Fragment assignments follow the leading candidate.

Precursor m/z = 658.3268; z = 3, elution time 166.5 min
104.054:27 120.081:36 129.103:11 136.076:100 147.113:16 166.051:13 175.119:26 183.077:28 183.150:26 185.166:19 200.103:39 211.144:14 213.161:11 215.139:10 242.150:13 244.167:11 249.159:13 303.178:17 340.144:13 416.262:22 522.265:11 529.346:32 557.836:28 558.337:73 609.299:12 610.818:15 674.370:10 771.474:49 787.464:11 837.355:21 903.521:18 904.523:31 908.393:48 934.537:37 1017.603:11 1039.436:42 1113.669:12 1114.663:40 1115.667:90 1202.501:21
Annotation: y(1) +R 175.119 | y(2) +Q 303.178 | y(3) +L 416.262 | y(4) +L 529.346 | y(6) +IE 771.474 | y(7) +Y 934.537 | b(3) +AMH 340.144 | b(8) 837.355 | b(9) +A 908.393 | b(10) +M 1039.436 | b(11) +Y 1202.501 | LQ internal 242.150 | Imm-M 104.054 | Imm-Y 136.076
Leading candidate: AMHPADVDAMYIELLQR
Est. probability: 99%
Formula: C86H137N23O26S2
Calculated mass: 1971.9547 Da
Mass error: +2.0 ppm
Share of listed intensity explained: 43%
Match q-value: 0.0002
Protein match: DNA-dependent protein kinase catalytic subunit (PRKDC, Q8QGX4)
Taxon: Gallus gallus
Measured neutral mass: 1971.959 Da

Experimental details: Conditions of this sample: organism: Gallus gallus; fraction: high-pH fraction 7. Cleaved with trypsin. The instrument in this experiment was Q Exactive; ions were fragmented by HCD.